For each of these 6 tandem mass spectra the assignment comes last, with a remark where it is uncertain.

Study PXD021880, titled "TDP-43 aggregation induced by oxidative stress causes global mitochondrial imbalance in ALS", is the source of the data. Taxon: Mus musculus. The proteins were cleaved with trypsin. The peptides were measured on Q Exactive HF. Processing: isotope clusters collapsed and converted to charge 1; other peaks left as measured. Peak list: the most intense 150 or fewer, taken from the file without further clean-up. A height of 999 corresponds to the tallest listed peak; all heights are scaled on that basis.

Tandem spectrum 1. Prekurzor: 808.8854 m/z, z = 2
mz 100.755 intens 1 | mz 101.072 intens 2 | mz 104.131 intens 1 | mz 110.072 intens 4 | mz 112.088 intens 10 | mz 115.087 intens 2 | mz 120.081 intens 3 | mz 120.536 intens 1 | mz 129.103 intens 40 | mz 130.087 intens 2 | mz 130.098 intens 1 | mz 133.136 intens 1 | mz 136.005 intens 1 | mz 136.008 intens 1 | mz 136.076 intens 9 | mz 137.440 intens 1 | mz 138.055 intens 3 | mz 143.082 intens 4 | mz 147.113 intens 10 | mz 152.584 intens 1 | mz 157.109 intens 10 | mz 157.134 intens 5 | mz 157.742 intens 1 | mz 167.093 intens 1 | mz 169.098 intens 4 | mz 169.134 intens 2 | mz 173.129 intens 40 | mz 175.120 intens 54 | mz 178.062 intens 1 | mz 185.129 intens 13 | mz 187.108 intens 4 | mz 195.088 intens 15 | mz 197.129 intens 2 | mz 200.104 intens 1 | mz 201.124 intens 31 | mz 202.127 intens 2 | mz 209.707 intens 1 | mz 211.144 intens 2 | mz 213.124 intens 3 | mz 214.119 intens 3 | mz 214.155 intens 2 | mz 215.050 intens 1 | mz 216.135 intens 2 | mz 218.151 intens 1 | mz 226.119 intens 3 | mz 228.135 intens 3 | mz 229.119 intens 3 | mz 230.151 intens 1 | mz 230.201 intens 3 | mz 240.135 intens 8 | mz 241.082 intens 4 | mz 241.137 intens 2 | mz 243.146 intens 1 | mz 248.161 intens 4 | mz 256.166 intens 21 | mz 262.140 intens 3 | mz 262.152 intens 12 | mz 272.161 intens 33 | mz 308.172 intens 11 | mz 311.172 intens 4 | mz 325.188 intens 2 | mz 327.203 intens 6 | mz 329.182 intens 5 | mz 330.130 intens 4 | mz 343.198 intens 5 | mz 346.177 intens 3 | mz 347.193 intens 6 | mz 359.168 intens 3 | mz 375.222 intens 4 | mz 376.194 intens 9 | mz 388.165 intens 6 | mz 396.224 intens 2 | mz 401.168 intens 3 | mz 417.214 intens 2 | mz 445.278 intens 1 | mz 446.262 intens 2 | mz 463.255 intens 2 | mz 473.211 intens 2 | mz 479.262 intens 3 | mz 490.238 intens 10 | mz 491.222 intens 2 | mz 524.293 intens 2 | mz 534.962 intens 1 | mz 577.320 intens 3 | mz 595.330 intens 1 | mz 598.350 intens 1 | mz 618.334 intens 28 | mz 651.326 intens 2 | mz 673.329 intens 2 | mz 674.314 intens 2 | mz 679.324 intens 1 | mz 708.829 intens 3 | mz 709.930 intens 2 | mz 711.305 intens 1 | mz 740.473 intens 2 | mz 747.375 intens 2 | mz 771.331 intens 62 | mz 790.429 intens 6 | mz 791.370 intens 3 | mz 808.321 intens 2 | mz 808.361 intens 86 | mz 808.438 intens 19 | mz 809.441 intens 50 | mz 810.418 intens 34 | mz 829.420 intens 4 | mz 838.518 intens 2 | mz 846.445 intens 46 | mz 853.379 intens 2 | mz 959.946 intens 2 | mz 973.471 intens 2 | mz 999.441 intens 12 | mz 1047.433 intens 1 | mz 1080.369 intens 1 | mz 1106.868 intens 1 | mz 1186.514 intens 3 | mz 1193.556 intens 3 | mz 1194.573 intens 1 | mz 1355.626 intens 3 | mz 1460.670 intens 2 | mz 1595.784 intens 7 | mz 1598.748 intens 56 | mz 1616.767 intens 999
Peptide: SLAAAGYDVEKNNSR and a sodium ion in place of a proton (+21.982 Da), position not fixed by the fragments (0.90)
Interpreted peaks: R-NH3 immonium 112.09; Y immonium 136.08; y1-H2O 157.11; a2 173.13; y1 175.12; internal AAG 200.10; b2 201.12; b2 iso1 202.13; internal AAA 214.12; internal LAA 256.17; y2 262.15; b3 272.16; b4-H2O 325.19; internal LAAA 327.20; b4 343.20; y3-NH3 359.17; y3 376.19; b5-H2O 396.22; y4-NH3 473.21; y4 490.24; y5 618.33; y13^2 708.83; y6 747.38; b8 771.33; y7-NH3 829.42; y7 846.45; b10 999.44; y10-NH3 1186.51; b13 1355.63; precursor 1616.77

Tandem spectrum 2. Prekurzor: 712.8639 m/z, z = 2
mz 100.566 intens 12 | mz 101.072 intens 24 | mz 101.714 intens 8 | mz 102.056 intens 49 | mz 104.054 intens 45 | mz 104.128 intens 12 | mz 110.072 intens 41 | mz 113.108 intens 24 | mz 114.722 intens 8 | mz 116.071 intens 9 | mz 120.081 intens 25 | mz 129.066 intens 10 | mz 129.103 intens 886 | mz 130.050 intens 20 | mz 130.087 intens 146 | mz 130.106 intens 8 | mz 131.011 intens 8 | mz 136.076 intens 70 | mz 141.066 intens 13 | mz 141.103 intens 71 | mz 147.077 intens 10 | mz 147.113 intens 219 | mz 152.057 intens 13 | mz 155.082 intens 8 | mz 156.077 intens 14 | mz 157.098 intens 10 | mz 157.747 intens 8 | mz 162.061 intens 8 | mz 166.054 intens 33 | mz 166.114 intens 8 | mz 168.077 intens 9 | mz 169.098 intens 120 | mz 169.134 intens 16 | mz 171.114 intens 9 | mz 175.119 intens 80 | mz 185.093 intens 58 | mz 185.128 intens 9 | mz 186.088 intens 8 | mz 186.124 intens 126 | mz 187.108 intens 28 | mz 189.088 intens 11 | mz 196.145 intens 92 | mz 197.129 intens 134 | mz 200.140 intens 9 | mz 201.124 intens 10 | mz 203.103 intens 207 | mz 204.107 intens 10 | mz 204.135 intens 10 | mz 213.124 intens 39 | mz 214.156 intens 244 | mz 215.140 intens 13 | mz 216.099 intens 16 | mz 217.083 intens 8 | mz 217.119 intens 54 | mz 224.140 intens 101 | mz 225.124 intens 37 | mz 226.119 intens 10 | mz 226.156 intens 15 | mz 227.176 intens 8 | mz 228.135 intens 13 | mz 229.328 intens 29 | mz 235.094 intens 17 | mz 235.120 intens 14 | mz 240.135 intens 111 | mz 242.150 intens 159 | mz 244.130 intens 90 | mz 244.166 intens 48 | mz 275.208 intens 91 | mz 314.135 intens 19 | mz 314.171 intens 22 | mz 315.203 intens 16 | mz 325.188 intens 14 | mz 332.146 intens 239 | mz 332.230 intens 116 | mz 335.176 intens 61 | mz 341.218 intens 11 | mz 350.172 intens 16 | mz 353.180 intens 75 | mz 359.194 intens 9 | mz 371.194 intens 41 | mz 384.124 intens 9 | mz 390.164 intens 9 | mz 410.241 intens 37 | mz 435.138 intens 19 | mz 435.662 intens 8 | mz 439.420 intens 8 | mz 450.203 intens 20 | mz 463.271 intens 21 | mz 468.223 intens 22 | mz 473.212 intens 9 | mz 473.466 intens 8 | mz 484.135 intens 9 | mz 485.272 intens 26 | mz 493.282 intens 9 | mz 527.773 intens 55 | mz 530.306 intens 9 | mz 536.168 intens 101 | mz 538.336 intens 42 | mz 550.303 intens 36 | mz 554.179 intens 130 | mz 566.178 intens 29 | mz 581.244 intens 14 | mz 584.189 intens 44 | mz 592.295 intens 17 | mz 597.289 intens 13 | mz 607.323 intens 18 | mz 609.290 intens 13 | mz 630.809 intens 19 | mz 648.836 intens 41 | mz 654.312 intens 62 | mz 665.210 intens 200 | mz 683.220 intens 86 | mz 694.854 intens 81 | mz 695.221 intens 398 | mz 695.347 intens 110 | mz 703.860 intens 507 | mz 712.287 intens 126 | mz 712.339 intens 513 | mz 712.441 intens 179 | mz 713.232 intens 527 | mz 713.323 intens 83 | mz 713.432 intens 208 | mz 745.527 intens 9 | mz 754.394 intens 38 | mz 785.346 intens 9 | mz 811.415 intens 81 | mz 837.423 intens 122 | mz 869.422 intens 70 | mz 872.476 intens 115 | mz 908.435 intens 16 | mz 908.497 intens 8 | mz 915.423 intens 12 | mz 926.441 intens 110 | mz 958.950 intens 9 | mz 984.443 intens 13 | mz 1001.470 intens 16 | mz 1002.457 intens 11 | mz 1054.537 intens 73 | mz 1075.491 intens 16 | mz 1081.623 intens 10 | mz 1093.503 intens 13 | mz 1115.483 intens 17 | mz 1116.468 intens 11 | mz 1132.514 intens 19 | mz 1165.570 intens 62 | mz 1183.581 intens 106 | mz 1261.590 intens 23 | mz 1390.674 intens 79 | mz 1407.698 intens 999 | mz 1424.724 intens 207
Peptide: QLEKDFNSMK(+57.02)K (0.75) / another sequence or form (0.25)
Interpreted peaks: a1 101.07; E immonium 102.06; M immonium 104.05; F immonium 120.08; y1-H2O 129.10; y1-NH3 130.09; y1-H2O iso1 130.11; y1 147.11; a2 214.16; b2-H2O 224.14; b2-NH3 225.12; b2 242.15; y2-NH3 315.20; y2 332.23; b3-H2O 353.18; b3 371.19; y3 463.27; y8^2 527.77; y4 550.30; y9^2 592.30; b5-NH3 597.29; b10-H2O^2 630.81; y10^2 648.84; precursor-H2O^2 703.86; y6 811.42; y7-H2O 908.44; y7 926.44; y8 1054.54; b9-H2O 1075.49; b9 1093.50; y9-H2O 1165.57; y9 1183.58; b10-NH3 1261.59; precursor 1424.72

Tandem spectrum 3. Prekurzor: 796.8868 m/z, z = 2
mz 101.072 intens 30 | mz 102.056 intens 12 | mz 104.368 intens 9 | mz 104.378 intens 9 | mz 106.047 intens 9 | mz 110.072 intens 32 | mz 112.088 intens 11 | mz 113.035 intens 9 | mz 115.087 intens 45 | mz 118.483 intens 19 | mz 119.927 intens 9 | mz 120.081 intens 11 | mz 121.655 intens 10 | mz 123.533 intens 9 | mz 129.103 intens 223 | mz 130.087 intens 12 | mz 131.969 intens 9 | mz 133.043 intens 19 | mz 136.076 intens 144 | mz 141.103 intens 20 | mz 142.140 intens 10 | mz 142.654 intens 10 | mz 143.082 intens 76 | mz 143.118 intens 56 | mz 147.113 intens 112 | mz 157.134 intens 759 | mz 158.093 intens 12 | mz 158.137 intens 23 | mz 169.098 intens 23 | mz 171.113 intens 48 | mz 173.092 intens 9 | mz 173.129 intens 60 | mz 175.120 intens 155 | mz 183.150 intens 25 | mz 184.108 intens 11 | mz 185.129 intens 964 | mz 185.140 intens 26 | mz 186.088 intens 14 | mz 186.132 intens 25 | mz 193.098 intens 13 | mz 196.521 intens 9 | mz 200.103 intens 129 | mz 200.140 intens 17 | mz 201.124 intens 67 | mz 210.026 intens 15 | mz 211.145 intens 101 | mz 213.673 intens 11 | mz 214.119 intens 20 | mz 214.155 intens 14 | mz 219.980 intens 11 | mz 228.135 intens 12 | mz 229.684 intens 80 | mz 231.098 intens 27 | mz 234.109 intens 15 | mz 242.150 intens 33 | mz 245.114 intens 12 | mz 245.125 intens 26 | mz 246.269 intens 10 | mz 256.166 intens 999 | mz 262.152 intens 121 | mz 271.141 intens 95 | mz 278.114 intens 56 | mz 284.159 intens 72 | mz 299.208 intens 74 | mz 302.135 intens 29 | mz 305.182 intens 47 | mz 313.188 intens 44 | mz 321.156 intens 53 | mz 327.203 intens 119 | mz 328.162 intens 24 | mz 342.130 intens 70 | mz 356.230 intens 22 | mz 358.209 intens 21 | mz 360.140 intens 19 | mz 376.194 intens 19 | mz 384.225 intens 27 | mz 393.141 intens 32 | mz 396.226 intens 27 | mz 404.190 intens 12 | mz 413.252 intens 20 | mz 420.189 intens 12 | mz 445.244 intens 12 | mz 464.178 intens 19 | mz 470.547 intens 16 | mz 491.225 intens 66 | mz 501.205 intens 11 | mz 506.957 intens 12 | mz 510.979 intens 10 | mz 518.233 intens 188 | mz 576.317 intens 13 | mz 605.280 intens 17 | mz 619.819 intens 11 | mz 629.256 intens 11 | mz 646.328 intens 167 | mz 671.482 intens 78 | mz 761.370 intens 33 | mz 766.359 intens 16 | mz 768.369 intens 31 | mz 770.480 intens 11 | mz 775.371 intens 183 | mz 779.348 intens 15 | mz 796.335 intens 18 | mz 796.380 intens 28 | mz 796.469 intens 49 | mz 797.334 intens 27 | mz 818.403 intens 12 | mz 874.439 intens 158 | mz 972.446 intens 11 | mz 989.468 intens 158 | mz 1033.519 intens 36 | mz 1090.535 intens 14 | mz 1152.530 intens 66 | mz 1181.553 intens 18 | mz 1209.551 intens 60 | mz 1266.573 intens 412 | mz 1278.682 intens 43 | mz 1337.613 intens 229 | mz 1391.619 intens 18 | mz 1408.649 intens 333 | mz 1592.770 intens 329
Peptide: ALAAGGYDVEK(+27.99)NNSR (0.25) / ALAAGGYDVEKNNS(+27.99)R (0.20) / another sequence or form (0.55)
Interpreted peaks (best match): E immonium 102.06; R-NH3 immonium 112.09; internal AA-CO 115.09; Y immonium 136.08; internal AA 143.08; a2 157.13; y1-NH3 158.09; a2 iso1 158.14; y1 175.12; b2 185.13; internal AGG 186.09; b2 iso1 186.13; internal AAG 200.10; y2-NH3 245.13; b3 256.17; y2 262.15; internal K(+27.99)N 271.14; internal GGY 278.11; a4 299.21; internal LAAG 313.19; b4 327.20; a5 356.23; y3 376.19; b5 384.23; internal GGYD 393.14; y10^2 605.28; y5 646.33; y14^2 761.37; y6 775.37; b9 818.40; y7 874.44; y8-NH3 972.45; y8 989.47; y9 1152.53; y10 1209.55; y11 1266.57; y12 1337.61; y13-NH3 1391.62; y13 1408.65; precursor 1592.77

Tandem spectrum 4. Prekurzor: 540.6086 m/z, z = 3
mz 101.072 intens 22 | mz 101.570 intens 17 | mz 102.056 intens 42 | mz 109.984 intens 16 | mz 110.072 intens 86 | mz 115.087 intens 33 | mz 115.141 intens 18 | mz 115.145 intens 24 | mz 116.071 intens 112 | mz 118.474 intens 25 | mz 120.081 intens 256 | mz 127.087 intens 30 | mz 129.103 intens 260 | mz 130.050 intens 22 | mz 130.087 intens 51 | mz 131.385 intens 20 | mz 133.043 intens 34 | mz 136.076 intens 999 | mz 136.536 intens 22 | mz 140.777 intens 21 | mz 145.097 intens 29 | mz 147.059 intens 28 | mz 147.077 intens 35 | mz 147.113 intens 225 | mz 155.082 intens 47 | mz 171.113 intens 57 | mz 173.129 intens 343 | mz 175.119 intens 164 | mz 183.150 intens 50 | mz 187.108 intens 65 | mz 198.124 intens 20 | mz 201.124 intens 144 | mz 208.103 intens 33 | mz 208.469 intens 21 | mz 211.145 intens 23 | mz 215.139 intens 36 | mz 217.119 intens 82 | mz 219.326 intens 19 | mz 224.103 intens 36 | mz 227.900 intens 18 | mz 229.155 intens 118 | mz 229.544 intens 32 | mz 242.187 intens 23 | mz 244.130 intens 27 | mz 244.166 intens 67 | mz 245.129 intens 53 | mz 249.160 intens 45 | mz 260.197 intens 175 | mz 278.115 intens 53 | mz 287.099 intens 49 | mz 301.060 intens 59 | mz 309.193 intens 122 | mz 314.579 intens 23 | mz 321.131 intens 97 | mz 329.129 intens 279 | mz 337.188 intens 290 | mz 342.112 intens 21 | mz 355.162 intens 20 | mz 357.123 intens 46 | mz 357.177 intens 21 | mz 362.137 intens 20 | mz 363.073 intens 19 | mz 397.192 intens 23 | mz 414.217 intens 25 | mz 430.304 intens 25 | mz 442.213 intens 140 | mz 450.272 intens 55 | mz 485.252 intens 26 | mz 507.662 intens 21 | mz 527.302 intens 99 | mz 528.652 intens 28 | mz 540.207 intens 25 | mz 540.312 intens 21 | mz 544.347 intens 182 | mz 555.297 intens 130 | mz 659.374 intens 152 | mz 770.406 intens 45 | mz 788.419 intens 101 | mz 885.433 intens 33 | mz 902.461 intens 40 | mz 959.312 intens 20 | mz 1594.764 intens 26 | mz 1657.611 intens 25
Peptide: GPC(+71.04)IIYNEDNGIIK (0.90)
Interpreted peaks: E immonium 102.06; a2 127.09; y1-H2O 129.10; y1-NH3 130.09; Y immonium 136.08; y1 147.11; b2 155.08; internal GI 171.11; y2-H2O 242.19; y2 260.20; internal YN 278.12; internal DNG 287.10; b3 329.13; a4 414.22; y4 430.30; b4 442.21; a5 527.30; y5 544.35; b5 555.30; y6 659.37; y7-H2O 770.41; y7 788.42; y8-NH3 885.43; y8 902.46

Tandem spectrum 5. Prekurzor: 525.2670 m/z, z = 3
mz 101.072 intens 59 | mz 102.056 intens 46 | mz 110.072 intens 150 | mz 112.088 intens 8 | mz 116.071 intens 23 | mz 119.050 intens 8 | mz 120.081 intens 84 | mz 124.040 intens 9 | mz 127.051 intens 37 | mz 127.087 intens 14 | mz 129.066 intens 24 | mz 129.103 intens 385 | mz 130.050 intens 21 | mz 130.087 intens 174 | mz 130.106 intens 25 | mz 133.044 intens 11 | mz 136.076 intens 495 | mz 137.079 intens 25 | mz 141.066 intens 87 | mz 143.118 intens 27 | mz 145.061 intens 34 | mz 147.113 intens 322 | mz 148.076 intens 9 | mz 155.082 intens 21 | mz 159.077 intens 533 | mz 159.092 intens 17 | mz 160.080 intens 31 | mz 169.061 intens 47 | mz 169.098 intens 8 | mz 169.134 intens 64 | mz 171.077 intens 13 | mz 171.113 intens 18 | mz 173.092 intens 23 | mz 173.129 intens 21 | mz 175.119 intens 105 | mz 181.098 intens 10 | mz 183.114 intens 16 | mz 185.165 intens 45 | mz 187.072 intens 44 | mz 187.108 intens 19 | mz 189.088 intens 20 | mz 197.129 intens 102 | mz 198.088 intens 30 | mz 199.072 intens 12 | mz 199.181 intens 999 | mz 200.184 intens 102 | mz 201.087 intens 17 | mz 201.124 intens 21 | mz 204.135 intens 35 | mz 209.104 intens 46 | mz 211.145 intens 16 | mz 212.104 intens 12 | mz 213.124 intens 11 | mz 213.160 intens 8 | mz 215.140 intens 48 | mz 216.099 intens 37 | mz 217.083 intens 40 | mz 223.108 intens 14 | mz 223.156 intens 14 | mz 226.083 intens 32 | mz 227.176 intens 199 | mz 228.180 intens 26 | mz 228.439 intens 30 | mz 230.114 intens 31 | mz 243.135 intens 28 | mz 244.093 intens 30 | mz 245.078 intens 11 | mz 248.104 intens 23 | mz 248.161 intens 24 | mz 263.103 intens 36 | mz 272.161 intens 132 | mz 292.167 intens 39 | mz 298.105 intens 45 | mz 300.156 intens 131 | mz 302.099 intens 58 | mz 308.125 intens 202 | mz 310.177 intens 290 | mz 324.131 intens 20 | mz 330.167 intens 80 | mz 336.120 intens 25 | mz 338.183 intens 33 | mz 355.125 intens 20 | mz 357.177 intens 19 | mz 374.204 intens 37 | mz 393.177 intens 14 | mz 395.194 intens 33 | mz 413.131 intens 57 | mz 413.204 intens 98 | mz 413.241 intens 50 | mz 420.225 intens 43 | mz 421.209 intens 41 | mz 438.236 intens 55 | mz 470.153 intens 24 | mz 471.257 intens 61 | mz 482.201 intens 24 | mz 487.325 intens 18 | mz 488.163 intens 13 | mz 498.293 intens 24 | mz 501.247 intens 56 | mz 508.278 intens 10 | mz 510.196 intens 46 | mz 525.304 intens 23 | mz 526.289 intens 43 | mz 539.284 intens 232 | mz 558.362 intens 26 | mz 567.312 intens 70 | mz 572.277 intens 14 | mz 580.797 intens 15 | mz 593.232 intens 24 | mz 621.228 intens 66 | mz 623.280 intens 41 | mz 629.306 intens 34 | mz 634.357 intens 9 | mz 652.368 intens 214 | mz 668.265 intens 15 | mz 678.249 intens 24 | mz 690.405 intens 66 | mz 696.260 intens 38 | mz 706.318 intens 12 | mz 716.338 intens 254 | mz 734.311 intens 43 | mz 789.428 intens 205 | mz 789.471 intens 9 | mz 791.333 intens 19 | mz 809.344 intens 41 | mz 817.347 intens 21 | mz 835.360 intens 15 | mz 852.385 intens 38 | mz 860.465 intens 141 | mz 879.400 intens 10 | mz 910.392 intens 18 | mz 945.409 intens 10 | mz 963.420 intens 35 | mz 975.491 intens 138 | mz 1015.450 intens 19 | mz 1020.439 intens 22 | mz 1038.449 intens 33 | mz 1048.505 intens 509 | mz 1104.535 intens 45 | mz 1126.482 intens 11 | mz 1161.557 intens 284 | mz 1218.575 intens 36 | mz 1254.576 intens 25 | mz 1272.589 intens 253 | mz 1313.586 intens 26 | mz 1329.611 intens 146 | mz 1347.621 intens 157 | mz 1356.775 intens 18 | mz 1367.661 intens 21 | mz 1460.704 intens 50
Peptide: LLE(+57.02)GEDAHLTQYK (0.70) / another sequence or form (0.30)
Interpreted peaks: Q immonium 101.07; E immonium 102.06; H immonium 110.07; y1-H2O 129.10; y1-NH3 130.09; y1-H2O iso1 130.11; Y immonium 136.08; Y immonium iso1 137.08; y1 147.11; internal GE-CO 159.08; internal GE-CO iso1 160.08; internal GE-H2O 169.06; internal GE 187.07; internal LT-H2O 197.13; a2 199.18; a2 iso1 200.18; internal AH 209.10; internal TQ-H2O 212.10; internal LT 215.14; internal E(+57.02)G-CO 216.10; internal ED-CO 217.08; internal E(+57.02)G-H2O 226.08; b2 227.18; b2 iso1 228.18; internal TQ 230.11; internal E(+57.02)G 244.09; internal ED 245.08; internal LE(+57.02)-CO 272.16; y2-H2O 292.17; internal LE(+57.02) 300.16; internal GED 302.10; y2 310.18; internal DAH 324.13; internal LE(+57.02)G 357.18; internal TQY 393.18; b3 413.24; y3-H2O 420.23; y3-NH3 421.21; y3 438.24; internal E(+57.02)GED 488.16; y4 539.28; y10-H2O^2 572.28; y5-H2O 634.36; y5 652.37; y6 789.43; y7 860.47; y8 975.49; y9 1104.54; y10 1161.56; y11-H2O 1329.61; y11 1347.62; y12 1460.70

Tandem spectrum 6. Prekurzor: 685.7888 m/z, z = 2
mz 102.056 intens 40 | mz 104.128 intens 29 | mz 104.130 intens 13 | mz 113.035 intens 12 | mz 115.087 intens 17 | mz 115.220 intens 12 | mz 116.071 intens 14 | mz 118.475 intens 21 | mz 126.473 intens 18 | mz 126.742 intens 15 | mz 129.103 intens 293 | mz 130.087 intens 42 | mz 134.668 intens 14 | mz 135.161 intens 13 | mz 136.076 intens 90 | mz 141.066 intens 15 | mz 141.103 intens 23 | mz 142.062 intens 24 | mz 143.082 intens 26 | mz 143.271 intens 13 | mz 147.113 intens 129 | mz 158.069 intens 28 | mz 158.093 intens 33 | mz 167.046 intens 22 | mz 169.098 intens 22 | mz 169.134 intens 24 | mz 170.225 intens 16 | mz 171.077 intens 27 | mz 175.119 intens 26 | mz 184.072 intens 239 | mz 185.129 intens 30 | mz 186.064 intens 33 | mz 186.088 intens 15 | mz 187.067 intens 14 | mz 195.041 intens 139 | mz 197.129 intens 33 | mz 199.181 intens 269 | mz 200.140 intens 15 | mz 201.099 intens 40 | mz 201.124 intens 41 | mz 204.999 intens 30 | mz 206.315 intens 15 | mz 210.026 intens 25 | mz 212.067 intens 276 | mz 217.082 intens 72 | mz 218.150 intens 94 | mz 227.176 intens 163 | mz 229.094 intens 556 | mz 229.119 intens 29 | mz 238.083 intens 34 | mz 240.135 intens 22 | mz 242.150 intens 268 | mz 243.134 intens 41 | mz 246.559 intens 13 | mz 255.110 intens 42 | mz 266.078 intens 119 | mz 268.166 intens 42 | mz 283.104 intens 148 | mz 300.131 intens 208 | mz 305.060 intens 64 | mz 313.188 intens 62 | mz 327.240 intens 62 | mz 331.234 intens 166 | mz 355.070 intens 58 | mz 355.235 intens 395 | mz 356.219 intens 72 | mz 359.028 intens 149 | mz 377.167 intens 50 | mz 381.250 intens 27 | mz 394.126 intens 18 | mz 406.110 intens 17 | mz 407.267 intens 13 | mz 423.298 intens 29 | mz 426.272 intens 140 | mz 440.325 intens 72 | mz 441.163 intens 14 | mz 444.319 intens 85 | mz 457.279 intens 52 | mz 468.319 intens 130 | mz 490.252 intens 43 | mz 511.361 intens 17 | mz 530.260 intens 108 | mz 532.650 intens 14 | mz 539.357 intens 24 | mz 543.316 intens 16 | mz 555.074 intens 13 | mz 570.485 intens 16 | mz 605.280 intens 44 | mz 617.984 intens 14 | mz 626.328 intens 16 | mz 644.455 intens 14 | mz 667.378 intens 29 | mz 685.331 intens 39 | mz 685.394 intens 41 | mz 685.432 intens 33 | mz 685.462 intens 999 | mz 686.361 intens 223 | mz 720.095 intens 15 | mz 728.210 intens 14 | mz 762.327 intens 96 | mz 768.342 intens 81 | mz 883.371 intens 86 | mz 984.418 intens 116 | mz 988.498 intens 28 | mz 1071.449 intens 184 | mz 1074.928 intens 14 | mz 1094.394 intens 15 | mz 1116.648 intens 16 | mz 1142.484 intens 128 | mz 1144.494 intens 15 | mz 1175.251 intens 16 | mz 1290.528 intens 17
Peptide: NNASTDYDLS(+27.99)DK (0.90)
Interpreted peaks: y1-H2O 129.10; y1-NH3 130.09; Y immonium 136.08; y1 147.11; a2 201.10; b2-NH3 212.07; b2 229.09; b3-NH3 283.10; b3 300.13; y3 377.17; internal DYD 394.13; y4 490.25; y5 605.28; y6 768.34; y7 883.37; y8 984.42; y9 1071.45; y10 1142.48